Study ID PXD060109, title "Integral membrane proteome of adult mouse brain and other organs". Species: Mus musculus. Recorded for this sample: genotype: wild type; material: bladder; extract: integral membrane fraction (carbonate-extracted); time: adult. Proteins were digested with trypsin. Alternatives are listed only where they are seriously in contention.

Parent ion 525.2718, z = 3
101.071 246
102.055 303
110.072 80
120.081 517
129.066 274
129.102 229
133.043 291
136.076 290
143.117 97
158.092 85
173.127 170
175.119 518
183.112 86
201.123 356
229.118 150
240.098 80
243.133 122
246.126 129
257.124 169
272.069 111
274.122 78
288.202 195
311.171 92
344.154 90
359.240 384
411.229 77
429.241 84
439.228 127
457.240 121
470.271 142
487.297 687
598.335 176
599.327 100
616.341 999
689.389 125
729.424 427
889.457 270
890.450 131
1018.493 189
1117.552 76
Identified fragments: 175.119 [y1 +R], 288.202 [y2 +L], 359.240 [y3 +A], 487.297 [y4 +Q], 616.341 [y5 +E], 729.424 [y6 +L], 889.457 [y7 +C[Carbamidomethyl]], 1018.493 [y8 +E], 129.066 [b2 +AG], 257.124 [b3 +Q], 344.154 [b4 +S], 457.240 [b5 +L], 158.092 [y1-NH3], 470.271 [y4-NH3], 598.335 [y5-H2O], 240.098 [b3-NH3], 439.228 [b5-H2O], 101.071 [a2], 173.127 [int. SL-CO], 183.112 [int. SL-H2O], 201.123 [int. SL], 229.118 [int. VE], 243.133 [int. LE], 246.126 [int. C[Carbamidomethyl]L-CO], 274.122 [int. C[Carbamidomethyl]L], 102.055 [immonium E], 133.043 [immonium C(cam)]
Interpretation: AGQSLVEC[Carbamidomethyl]LEQALR
Reliability: 99%
Runners-up: none
Mods: carbamidomethylation on C8; Formula: C65H112N20O23S; Calculated monoisotopic mass: 1572.7930 Da; Mass error: +0.4 ppm; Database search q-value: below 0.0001; Organism: Mus musculus; Observed mass: 1572.794 Da; Stretches of unproven order: A1-G2